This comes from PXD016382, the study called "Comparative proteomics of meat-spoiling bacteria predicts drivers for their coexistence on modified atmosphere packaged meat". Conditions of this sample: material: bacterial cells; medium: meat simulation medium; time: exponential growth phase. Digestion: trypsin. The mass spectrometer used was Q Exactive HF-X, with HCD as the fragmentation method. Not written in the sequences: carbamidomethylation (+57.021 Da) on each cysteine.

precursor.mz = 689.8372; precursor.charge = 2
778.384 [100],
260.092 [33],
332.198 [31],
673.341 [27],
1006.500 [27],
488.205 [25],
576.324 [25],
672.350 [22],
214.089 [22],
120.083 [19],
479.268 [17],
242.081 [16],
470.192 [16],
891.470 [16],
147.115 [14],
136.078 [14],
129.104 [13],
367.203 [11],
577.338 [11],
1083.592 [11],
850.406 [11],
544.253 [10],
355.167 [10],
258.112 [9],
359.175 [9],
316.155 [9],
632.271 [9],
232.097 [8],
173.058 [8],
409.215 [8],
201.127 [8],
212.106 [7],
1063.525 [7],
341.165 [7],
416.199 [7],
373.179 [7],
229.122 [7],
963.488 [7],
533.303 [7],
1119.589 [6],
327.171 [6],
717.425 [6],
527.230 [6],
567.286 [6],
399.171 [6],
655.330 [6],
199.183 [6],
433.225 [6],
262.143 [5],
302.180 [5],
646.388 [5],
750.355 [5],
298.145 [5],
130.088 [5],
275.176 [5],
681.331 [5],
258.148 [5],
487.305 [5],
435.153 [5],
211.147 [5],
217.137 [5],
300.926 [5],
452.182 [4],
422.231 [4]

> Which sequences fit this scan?
DGSLDIPNSAFDK
Estimated confidence: 0.99
Could also be: none

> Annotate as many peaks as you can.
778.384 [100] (y7),
260.092 [33] (b3),
332.198 [31] (unknown),
673.341 [27] (unknown),
1006.500 [27] (y9),
488.205 [25] (b5),
576.324 [25] (unknown),
672.350 [22] (unknown),
214.089 [22] (unknown),
120.083 [19] (immonium F),
479.268 [17] (unknown),
242.081 [16] (b3-H2O),
470.192 [16] (b5-H2O),
891.470 [16] (y8),
147.115 [14] (y1),
136.078 [14] (unknown),
129.104 [13] (y1-H2O),
367.203 [11] (unknown),
577.338 [11] (unknown),
1083.592 [11] (unknown),
850.406 [11] (unknown),
544.253 [10] (unknown),
355.167 [10] (b4-H2O),
258.112 [9] (unknown),
359.175 [9] (unknown),
316.155 [9] (SLD internal),
632.271 [9] (unknown),
232.097 [8] (a3),
173.058 [8] (b2),
409.215 [8] (y3),
201.127 [8] (SL internal),
212.106 [7] (PN internal),
1063.525 [7] (unknown),
341.165 [7] (y6(2+)),
416.199 [7] (unknown),
373.179 [7] (b4),
229.122 [7] (LD internal),
963.488 [7] (unknown),
533.303 [7] (unknown),
1119.589 [6] (y10),
327.171 [6] (unknown),
717.425 [6] (unknown),
527.230 [6] (unknown),
567.286 [6] (y5),
399.171 [6] (unknown),
655.330 [6] (unknown),
199.183 [6] (unknown),
433.225 [6] (unknown),
262.143 [5] (y2),
302.180 [5] (unknown),
646.388 [5] (unknown),
750.355 [5] (unknown),
298.145 [5] (SLD-H2O internal),
130.088 [5] (y1-NH3),
275.176 [5] (unknown),
681.331 [5] (y6),
258.148 [5] (GSL internal),
487.305 [5] (unknown),
435.153 [5] (unknown),
211.147 [5] (IP internal),
217.137 [5] (unknown),
300.926 [5] (unknown),
452.182 [4] (unknown),
422.231 [4] (unknown)